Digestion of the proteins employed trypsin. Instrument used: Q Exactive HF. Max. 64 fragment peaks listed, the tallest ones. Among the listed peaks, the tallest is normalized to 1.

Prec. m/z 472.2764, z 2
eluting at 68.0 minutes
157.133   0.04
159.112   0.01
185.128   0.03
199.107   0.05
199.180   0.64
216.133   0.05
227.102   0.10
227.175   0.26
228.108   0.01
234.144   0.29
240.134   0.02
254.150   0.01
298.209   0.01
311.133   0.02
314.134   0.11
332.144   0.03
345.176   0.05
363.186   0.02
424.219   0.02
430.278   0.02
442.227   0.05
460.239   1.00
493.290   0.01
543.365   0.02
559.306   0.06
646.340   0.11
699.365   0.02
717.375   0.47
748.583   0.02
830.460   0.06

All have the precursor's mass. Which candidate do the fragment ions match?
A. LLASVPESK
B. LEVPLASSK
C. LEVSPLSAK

Best fit: A
The number of matched b and y ions is 9 for A, 2 for B and 1 for C.

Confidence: 99%
Marked peaks:
mz,ion
234.144,y2
363.186,y3
460.239,y4
559.306,y5
646.340,y6
717.375,y7
830.460,y8
227.175,b2
298.209,b3
216.133,y2-H2O
345.176,y3-H2O
442.227,y4-H2O
699.365,y7-H2O
199.180,a2
157.133,internal LA-CO
185.128,internal LA
199.107,internal PE-CO
227.102,internal PE
314.134,internal PES